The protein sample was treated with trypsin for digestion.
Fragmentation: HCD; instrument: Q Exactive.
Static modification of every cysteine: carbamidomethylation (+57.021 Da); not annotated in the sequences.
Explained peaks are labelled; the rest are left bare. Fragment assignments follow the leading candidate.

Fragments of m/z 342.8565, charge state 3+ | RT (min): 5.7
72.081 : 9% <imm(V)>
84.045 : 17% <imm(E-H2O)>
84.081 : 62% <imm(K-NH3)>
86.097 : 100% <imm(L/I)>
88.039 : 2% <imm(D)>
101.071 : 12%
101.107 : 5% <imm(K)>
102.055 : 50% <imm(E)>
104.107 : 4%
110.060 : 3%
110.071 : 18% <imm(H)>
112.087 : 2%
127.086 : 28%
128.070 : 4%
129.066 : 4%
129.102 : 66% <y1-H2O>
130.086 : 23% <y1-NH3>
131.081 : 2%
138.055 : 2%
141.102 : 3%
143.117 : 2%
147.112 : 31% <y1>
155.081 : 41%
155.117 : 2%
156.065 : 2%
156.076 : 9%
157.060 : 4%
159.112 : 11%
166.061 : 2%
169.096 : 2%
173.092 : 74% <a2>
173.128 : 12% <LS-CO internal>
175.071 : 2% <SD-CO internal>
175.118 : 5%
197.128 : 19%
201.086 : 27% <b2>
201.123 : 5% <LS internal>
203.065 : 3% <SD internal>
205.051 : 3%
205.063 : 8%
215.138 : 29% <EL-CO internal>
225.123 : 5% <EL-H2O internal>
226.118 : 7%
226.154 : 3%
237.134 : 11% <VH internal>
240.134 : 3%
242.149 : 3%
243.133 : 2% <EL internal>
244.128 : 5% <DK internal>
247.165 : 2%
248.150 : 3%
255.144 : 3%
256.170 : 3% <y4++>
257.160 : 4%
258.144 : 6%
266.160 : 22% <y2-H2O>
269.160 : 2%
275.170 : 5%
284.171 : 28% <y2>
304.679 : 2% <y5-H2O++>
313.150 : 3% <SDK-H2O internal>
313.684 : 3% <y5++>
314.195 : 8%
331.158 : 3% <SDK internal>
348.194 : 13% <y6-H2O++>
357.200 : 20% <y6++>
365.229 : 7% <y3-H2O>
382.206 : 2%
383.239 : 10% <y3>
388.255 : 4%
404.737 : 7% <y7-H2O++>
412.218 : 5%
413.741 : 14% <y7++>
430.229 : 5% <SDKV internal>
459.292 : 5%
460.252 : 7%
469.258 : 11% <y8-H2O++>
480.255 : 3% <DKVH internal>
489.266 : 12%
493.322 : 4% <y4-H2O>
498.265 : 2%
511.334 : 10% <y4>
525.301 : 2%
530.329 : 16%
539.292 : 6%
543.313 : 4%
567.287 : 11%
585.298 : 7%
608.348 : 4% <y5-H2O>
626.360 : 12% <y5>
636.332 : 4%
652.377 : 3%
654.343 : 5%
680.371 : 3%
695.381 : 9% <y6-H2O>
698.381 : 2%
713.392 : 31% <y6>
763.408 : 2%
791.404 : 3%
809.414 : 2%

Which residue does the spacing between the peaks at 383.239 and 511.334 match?
It works out to 128.095, which fits lysine (K) (residue mass 128.095).

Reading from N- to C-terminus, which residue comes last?
K, that is, lysine.

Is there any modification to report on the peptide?
No, none.

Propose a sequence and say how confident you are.
AELSDKVHK
P(correct): 0.99
Probably mixed in: GPAAIQK, charge 2, m/z 342.70; its peaks: b2 155.081, b3 226.118, y2 275.170, y3 388.255, y4 459.292, y5 530.329